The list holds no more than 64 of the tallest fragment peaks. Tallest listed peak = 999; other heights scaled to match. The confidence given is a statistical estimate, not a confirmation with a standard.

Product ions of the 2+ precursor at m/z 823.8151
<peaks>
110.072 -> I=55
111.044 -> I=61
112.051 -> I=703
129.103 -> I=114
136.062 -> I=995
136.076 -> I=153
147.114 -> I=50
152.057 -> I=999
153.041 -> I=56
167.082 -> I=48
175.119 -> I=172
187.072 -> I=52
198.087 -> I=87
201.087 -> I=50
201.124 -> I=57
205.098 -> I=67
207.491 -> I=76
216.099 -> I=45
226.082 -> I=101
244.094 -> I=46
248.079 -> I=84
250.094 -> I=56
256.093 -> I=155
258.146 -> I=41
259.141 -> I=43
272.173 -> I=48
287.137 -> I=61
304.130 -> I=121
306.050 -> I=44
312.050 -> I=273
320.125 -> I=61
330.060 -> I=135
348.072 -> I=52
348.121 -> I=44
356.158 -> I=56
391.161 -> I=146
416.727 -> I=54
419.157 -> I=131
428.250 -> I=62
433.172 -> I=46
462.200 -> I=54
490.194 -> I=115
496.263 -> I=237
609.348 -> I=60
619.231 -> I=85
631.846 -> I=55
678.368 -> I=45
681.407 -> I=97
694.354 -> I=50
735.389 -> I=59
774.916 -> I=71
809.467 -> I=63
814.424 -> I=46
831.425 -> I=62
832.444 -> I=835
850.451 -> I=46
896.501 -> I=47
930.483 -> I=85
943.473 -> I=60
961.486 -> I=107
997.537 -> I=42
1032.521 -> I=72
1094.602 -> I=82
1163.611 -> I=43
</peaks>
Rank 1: ADS(ph)YAEPGS(ph)LPSHR 0.99
Mods: phosphorylation on S3 and phosphorylation on S9
Monoisotopic mass: 1645.6175 Da
Intensity explained: 29%
From protein: Autophagy-related protein 13 (NCU04840, Q7S6J5)
Taxon: Neurospora crassa
Measured neutral mass: 1645.616 Da
Matched peaks:
110.072  immonium H
136.076  immonium Y
175.119  y1
187.072  b2
256.093  b3-H3PO4
416.727  y8-H3PO4²⁺
419.157  b4-H3PO4
490.194  b5-H3PO4
496.263  y4
609.348  y5
619.231  b6-H3PO4
678.368  y6-H3PO4
735.389  y7-H3PO4
832.444  y8-H3PO4
961.486  y9-H3PO4
1032.521  y10-H3PO4

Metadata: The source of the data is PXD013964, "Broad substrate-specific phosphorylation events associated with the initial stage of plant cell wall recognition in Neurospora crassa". Sampled organism(s): Neurospora crassa. Digestion: trypsin. The experiment used Q Exactive as its mass spectrometer.